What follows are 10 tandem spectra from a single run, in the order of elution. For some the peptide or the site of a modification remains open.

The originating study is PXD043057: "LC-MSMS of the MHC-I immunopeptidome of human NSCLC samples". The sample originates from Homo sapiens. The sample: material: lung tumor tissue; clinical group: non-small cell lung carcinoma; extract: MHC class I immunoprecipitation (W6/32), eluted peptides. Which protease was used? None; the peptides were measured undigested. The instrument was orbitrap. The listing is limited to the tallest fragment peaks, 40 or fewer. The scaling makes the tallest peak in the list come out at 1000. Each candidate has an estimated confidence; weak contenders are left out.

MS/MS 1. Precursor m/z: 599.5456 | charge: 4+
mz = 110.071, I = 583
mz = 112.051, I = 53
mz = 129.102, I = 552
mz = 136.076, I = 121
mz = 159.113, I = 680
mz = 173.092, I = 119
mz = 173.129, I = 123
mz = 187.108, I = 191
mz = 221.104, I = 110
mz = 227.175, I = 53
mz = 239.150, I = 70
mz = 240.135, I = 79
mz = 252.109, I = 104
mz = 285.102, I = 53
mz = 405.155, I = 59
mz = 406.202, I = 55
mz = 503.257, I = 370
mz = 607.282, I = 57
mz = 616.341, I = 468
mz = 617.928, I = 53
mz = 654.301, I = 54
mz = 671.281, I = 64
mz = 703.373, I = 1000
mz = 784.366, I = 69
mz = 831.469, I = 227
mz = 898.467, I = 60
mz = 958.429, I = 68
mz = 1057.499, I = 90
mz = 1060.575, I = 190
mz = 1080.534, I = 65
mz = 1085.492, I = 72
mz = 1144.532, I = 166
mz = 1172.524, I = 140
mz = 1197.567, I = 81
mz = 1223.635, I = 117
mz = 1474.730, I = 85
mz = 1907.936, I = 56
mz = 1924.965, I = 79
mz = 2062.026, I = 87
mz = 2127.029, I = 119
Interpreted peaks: nothing assigned
Rank 1: no peptide assigned

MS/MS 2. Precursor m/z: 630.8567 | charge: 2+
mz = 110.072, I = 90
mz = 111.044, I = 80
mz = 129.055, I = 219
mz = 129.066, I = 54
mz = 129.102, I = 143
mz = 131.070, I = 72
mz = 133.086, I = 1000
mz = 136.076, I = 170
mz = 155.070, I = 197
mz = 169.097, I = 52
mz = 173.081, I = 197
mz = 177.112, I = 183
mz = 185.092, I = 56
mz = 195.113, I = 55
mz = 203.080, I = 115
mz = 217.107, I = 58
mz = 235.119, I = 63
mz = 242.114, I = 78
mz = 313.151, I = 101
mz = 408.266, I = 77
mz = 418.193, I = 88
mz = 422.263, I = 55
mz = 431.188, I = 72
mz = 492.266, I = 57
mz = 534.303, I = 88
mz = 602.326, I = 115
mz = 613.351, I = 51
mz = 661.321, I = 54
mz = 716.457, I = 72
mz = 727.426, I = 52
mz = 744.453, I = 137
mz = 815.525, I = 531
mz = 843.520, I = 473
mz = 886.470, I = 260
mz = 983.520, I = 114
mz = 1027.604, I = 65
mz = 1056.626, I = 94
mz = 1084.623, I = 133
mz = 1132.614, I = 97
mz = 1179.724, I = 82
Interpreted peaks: 169.097 b2-NH3, 242.114 PSG internal, 313.151 PSGA internal, 418.193 y5, 422.263 b8 2+, 534.303 b11-NH3 2+, 716.457 a7, 727.426 b7-NH3, 744.453 b7, 815.525 a8, 843.520 b8, 1027.604 b10, 1056.626 a11, 1084.623 b11, 1132.614 y12
Rank 1: KGLFRAAVPSGAS
Certainty: strong
Mods: none | Formula: C56H93N17O16 | Bond coverage: 5 of 12

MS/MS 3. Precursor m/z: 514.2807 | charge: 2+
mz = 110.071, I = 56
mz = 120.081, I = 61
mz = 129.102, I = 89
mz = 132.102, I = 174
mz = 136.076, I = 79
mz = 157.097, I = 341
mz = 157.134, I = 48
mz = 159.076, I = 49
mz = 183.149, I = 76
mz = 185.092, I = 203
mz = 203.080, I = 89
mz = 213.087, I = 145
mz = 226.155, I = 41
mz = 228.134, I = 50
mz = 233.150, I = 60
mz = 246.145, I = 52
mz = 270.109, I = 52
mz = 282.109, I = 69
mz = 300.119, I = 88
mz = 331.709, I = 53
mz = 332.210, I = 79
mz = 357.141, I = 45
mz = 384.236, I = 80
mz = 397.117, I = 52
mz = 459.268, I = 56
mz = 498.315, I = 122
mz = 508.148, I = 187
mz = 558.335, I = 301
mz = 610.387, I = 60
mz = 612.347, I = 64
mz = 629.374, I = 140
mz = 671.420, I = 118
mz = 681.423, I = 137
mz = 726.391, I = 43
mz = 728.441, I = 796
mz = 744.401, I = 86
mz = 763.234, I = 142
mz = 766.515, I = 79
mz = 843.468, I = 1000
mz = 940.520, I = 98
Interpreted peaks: 157.097 a2, 185.092 b2, 213.087 PD internal, 228.134 LN internal, 270.109 PDG internal, 282.109 b3-H2O, 300.119 b3, 357.141 b4, 384.236 RLN internal, 558.335 y5, 671.420 y6, 728.441 y7, 843.468 y8, 940.520 y9
Rank 1: SPDGLGRLNV
Certainty: strong
Mods: none | Formula: C43H74N14O15 | Bond coverage: 5 of 9 | Organism: Homo sapiens

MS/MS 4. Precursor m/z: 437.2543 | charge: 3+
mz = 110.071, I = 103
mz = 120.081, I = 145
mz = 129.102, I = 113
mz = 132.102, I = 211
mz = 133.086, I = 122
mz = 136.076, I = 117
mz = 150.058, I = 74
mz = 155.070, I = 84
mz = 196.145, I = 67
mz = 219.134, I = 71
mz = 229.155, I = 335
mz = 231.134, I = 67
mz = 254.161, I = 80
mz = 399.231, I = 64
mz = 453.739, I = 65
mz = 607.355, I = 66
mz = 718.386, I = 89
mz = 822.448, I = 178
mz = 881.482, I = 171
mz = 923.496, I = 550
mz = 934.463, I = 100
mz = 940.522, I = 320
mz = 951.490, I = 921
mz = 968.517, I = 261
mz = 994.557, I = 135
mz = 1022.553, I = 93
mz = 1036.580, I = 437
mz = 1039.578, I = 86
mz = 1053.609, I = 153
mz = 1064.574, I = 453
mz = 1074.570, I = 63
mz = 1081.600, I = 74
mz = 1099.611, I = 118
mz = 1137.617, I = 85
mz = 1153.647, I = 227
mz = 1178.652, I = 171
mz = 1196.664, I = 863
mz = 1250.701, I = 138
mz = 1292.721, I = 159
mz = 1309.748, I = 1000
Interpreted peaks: 132.102 y1, 229.155 y2, 254.161 b2, 822.448 b6-NH3, 940.522 a7, 951.490 b7-NH3, 968.517 b7, 1053.609 a8, 1064.574 b8-NH3, 1081.600 b8, 1153.647 y9, 1178.652 b9, 1309.748 parent
Rank 1: RPRSWRELPL
Certainty: strong
Mods: none | Formula: C59H96N20O14 | Bond coverage: 5 of 9

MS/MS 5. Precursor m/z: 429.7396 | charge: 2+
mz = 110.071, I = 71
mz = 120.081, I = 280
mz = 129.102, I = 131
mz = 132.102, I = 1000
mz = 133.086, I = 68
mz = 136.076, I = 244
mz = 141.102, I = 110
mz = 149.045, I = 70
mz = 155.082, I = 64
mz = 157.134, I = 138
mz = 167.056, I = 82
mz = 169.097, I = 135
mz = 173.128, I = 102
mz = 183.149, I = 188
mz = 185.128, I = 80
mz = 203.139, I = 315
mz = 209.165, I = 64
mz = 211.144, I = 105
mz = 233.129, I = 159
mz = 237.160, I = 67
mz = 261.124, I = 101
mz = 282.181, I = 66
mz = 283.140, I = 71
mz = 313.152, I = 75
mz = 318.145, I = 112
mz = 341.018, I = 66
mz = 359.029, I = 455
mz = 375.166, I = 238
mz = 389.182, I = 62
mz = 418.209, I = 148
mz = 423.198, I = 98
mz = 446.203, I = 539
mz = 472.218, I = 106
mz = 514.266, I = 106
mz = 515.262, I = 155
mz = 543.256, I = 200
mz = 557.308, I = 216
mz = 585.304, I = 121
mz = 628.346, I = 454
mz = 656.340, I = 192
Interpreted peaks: 132.102 y1, 136.076 immonium Y, 141.102 a2, 169.097 b2, 185.128 y2-H2O, 203.139 y2, 282.181 PIA internal, 318.145 PYG internal, 375.166 PYGG internal, 389.182 b4, 418.209 a5, 446.203 b5, 472.218 PYGGP internal, 515.262 a6, 543.256 b6, 585.304 PYGGPI internal, 628.346 a7, 656.340 b7
Rank 1: APYGGPIAL
Certainty: strong
Mods: none | Formula: C41H63N9O11 | Bond coverage: 6 of 8 | Organism: Homo sapiens

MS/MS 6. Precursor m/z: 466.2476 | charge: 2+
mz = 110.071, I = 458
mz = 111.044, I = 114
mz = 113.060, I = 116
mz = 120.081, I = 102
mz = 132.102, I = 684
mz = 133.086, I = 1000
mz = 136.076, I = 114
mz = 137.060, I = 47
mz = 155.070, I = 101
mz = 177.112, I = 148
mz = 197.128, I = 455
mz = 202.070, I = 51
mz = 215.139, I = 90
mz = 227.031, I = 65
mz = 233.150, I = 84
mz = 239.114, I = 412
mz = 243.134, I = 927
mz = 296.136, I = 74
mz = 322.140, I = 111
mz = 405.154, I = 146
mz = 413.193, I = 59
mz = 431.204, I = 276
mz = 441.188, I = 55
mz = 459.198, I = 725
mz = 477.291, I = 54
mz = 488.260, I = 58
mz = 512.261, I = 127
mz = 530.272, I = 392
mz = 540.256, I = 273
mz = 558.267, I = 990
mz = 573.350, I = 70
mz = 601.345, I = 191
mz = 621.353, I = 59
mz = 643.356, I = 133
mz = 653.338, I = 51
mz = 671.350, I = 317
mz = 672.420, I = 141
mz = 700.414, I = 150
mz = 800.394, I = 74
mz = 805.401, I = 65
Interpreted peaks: 110.071 immonium H, 132.102 y1, 136.076 immonium Y, 239.114 b2, 243.134 y2-H2O, 296.136 b3, 322.140 TGY internal, 431.204 a4, 441.188 b4-H2O, 459.198 b4, 530.272 a5, 540.256 b5-H2O, 558.267 b5, 643.356 a6, 653.338 b6-H2O, 671.350 b6, 800.394 b7
Rank 1: HTGYVIEL
Certainty: strong
Mods: none | Formula: C43H66N10O13 | Bond coverage: 6 of 7 | Organism: Homo sapiens

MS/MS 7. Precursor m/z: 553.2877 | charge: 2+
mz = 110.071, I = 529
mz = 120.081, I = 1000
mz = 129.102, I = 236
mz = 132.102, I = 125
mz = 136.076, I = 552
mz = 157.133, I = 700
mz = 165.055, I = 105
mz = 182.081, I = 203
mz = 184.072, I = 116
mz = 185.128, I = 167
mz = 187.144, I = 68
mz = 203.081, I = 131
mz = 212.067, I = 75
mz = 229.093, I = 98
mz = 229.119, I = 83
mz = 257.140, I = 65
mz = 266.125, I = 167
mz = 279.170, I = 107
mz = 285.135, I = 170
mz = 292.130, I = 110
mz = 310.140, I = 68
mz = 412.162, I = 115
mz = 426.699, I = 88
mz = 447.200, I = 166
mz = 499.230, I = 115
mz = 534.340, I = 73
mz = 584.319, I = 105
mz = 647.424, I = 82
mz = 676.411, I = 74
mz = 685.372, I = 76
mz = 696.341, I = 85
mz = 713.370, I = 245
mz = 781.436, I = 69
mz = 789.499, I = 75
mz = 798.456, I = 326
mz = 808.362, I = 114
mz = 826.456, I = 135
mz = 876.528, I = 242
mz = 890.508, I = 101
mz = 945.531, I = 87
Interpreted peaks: 110.071 immonium H, 120.081 immonium F, 136.076 immonium Y, 157.133 a2, 182.081 y1, 185.128 b2, 229.119 ID internal, 257.140 FH-CO internal, 266.125 HQ internal, 285.135 FH internal, 292.130 y2-H2O, 310.140 y2, 447.200 y3, 499.230 DVFH internal, 808.362 y6
Rank 1: ALIDVFHQY
Certainty: strong
Mods: none | Formula: C53H76N12O14 | Bond coverage: 5 of 8 | Organism: Homo sapiens
Another precursor seems to contribute: NNSIRQLFL (2+, m/z 552.81): 132.102 y1, 229.093 b2, 279.170 y2, 676.411 y5, 713.370 b6, 789.499 y6, 826.456 b7, 876.528 y7

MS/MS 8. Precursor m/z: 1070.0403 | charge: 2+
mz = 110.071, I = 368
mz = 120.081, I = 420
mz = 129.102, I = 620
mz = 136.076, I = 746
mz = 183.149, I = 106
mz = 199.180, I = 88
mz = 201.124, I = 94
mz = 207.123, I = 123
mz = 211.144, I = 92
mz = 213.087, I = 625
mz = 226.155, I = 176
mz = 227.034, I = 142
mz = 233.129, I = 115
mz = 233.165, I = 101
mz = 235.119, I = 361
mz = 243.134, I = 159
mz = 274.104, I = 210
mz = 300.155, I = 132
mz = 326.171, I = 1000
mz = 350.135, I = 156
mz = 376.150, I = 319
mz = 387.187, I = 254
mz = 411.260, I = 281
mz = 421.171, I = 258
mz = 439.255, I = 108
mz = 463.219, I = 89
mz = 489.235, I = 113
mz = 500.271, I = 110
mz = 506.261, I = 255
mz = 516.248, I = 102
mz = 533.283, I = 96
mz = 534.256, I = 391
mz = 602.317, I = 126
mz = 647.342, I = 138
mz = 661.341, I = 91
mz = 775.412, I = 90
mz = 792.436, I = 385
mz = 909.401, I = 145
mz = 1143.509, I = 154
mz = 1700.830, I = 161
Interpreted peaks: 110.071 immonium H, 136.076 immonium Y, 183.149 a2, 211.144 b2, 243.134 y2-NH3, 326.171 b3, 376.150 PYD internal, 411.260 a4, 439.255 b4, 489.235 DLPY internal, 533.283 PHINA internal, 661.341 PHINAQ internal, 775.412 y7-NH3, 792.436 y7, 1700.830 y15
Rank 1: LPDLPYDYGALEPHINAQI
Certainty: weak

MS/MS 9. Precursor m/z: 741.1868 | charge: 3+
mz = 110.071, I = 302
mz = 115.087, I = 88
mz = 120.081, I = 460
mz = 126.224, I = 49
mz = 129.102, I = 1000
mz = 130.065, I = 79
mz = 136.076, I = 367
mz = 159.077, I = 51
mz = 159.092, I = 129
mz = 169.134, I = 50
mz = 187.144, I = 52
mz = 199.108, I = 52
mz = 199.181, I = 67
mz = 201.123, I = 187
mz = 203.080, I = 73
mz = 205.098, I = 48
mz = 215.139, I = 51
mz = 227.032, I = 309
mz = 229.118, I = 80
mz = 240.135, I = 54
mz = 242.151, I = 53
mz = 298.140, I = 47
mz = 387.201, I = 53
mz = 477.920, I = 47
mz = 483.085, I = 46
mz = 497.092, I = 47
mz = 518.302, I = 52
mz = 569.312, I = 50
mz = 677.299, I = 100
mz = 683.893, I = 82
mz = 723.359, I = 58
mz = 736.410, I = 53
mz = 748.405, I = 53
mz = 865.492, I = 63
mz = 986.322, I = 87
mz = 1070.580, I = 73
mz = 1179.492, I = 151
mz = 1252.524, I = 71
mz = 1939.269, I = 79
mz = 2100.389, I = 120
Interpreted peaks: nothing assigned
Rank 1: not identified

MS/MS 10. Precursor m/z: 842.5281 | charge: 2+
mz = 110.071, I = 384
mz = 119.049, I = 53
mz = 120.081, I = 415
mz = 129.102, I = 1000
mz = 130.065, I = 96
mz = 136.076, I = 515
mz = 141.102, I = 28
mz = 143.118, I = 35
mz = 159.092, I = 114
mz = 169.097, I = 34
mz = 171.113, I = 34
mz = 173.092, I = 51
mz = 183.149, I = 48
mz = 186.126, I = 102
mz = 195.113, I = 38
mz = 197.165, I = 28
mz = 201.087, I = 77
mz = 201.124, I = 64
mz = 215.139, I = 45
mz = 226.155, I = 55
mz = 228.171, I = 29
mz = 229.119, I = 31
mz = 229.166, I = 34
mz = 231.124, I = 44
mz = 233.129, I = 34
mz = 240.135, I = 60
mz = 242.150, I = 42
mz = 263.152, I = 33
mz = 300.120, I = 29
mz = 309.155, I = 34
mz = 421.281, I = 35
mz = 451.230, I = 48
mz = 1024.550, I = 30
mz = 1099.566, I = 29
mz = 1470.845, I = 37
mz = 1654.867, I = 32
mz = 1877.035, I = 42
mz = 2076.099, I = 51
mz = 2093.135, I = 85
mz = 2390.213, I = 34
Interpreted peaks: nothing assigned
Rank 1: no confident match